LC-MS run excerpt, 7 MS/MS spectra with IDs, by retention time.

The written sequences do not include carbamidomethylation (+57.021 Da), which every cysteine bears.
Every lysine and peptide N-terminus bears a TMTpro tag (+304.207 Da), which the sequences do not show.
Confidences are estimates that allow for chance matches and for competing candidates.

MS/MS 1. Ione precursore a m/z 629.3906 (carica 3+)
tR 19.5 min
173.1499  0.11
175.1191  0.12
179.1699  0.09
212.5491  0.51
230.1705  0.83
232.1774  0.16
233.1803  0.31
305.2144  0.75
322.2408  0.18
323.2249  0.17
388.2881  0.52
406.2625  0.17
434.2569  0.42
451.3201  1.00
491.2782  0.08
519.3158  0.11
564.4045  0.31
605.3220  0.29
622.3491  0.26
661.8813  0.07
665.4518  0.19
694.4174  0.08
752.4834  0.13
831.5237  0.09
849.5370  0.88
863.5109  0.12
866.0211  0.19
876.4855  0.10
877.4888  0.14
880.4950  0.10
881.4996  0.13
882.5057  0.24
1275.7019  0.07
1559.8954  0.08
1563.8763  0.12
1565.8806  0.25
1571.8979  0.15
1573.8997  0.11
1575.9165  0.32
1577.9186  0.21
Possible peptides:
- EGNKPSTLK 0.99
From protein: PDZ domain-containing protein 8 (Pdzd8, D3ZXY2) | Residues: 559-567
Matched peaks:
ion	m/z
y1	451.3201
y2	564.4045
y3	665.4518
y4	752.4834
y5	849.5370
b1	434.2569
b2	491.2782
b3	605.3220
b4(2+)	519.3158
b7(2+)	661.8813
y5-18	831.5237
a1	406.2625
whole tag	305.2144

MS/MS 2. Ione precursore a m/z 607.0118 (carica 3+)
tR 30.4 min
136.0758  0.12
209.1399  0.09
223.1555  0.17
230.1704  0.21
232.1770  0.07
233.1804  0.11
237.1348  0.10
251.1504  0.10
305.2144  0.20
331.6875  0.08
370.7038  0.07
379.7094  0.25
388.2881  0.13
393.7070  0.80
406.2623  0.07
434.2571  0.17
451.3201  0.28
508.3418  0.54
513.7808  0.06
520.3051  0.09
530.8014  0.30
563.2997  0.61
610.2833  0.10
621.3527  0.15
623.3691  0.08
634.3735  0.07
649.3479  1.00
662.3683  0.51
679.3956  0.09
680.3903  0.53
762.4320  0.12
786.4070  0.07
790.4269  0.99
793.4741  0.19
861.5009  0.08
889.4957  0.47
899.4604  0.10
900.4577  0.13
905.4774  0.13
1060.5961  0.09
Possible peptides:
- EEVQVHIGDGK 0.99
From protein: Plexin-B3 (Plxnb3, D3ZLH5) | Residues: 1173-1183
Matched peaks:
ion	m/z
y1	451.3201
y2	508.3418
y3	623.3691
y4	680.3903
y5	793.4741
b1	434.2571
b2	563.2997
b3	662.3683
b4	790.4269
b5	889.4957
b6(2+)	513.7808
a1	406.2623
a3	634.3735
a4	762.4320
a5	861.5009
internal VH-28	209.1399
internal HI-28	223.1555
internal VH	237.1348
internal HI	251.1504
whole tag	305.2144

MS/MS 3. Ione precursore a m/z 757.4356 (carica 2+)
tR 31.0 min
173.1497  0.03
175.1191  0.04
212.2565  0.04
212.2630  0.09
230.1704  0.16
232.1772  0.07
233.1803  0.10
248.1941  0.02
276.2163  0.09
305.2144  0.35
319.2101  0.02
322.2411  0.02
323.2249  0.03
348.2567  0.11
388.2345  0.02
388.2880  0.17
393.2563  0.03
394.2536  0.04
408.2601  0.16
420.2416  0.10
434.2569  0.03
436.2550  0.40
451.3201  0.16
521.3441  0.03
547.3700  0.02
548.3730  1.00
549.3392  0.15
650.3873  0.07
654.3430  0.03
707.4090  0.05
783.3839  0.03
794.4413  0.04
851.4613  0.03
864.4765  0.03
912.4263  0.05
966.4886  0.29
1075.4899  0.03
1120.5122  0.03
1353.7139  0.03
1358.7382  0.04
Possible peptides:
- MLTGSGDPK 0.90
From protein: Cytochrome b-c1 complex subunit 6, mitochondrial (Uqcrh, Q5M9I5) | Residues: 9-17
Matched peaks:
ion	m/z
y1	451.3201
y2	548.3730
y6	864.4765
b1	436.2550
b2	549.3392
b3	650.3873
b4	707.4090
b5	794.4413
b6	851.4613
b7	966.4886
a1	408.2601
a2	521.3441
whole tag	305.2144

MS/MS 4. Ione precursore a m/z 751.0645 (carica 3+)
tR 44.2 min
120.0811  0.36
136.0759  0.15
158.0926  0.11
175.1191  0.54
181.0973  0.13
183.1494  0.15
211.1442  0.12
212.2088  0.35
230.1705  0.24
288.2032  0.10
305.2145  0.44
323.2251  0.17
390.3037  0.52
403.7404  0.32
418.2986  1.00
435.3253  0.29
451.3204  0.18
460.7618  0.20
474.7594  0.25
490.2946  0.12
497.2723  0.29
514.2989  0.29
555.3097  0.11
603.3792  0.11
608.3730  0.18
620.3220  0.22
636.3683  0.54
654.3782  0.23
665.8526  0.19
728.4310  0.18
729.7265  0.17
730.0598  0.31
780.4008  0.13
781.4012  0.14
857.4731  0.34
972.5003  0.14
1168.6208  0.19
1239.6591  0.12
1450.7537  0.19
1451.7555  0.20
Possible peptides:
- SYVM[Oxidation]PNAPVDETLPLER 0.90
From protein: Endonuclease (Endog, A6JTV7) | Residues: 243-259
Matched peaks:
ion	m/z
y1	175.1191
y4	514.2989
y6	728.4310
y7	857.4731
y8	972.5003
y10	1168.6208
y11	1239.6591
y13	1450.7537
b2	555.3097
b3	654.3782
y1-17	158.0926
y4-17	497.2723
b3-18	636.3683
parent-64(3+)	729.7265
immonium Y	136.0759
whole tag	305.2145
parent-64(3+) M+1	730.0598
y13 M+1	1451.7555

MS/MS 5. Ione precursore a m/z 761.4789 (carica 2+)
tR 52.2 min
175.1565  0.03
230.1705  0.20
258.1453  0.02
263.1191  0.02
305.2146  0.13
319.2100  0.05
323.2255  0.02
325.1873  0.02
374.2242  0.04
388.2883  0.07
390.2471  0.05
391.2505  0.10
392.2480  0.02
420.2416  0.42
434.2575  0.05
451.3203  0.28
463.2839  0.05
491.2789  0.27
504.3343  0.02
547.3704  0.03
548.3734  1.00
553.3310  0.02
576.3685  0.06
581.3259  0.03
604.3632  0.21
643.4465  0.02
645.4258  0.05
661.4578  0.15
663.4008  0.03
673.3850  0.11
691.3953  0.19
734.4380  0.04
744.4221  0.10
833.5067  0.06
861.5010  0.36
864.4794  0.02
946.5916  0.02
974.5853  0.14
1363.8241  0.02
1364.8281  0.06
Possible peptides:
- DALSAVLPK 0.99
From protein: cGMP-dependent 3',5'-cyclic phosphodiesterase (Pde2a, Q01062) | Residues: 60-68
Matched peaks:
ion	m/z
y1	451.3203
y2	548.3734
y3	661.4578
b1	420.2416
b2	491.2789
b3	604.3632
b4	691.3953
b6	861.5010
b7	974.5853
y3-18	643.4465
b4-18	673.3850
b5-18	744.4221
a1	392.2480
a2	463.2839
a3	576.3685
a4	663.4008
a6	833.5067
a7	946.5916
internal SAV	258.1453
whole tag	305.2146

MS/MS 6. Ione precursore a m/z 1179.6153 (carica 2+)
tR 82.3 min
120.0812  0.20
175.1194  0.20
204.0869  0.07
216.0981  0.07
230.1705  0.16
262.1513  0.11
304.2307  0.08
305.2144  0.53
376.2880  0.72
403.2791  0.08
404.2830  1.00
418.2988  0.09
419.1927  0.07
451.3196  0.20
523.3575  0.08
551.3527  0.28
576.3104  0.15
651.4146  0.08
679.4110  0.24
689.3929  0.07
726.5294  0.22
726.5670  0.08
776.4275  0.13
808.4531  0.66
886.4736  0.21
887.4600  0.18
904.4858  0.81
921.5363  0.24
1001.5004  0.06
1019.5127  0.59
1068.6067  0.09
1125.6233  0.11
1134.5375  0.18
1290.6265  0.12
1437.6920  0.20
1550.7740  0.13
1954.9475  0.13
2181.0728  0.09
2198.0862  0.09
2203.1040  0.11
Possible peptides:
- VFQEIFGVDDQSLSQVSR 0.99
Matched peaks:
ion	m/z
y1	175.1194
y2	262.1513
y5	576.3104
y6	689.3929
y7	776.4275
y8	904.4858
y9	1019.5127
y10	1134.5375
y12	1290.6265
y13	1437.6920
y14	1550.7740
y17	1954.9475
b1	404.2830
b2	551.3527
b3	679.4110
b4	808.4531
b5	921.5363
b6	1068.6067
b7	1125.6233
y8-18	886.4736
y8-17	887.4600
y9-18	1001.5004
a1	376.2880
a2	523.3575
a3	651.4146
internal QS	216.0981
internal FGVD	419.1927
immonium F	120.0812
whole tag	305.2144

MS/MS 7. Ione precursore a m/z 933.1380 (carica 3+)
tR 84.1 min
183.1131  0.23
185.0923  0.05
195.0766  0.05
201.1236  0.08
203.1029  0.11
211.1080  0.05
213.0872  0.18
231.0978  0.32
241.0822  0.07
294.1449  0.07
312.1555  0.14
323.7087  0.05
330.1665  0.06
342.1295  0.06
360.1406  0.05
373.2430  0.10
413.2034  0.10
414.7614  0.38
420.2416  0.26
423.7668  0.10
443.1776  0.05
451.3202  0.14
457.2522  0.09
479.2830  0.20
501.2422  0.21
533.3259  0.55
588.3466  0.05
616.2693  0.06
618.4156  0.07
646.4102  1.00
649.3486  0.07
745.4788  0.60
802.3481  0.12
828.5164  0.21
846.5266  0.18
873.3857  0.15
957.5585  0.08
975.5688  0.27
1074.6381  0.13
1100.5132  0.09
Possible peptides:
- DLIVTEVTEETVNLAWDNEM[Oxidation]R 0.90
Matched peaks:
ion	m/z
b1	420.2416
b2	533.3259
b3	646.4102
b4	745.4788
b5	846.5266
b6	975.5688
b7	1074.6381
y4-64	501.2422
y5-64	616.2693
y6-64	802.3481
y7-64	873.3857
y9-64	1100.5132
b5-18	828.5164
b6-18	957.5585
a3	618.4156
internal VT-18	183.1131
internal VT	201.1236
internal TE-28	203.1029
internal TE-18	213.0872
internal TE	231.0978
internal VTE-18	312.1555
internal VTE	330.1665
internal TEE-18	342.1295
internal TEE	360.1406

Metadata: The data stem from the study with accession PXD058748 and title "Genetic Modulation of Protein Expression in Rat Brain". Sample species: Rattus norvegicus. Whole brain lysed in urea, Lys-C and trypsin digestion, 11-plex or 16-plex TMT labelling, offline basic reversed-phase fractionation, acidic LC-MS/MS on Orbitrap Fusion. Conditions of this sample: material: whole brain. Enzyme used for proteolysis: trypsin. The measurements used Orbitrap Fusion as the mass spectrometer and HCD for fragmentation.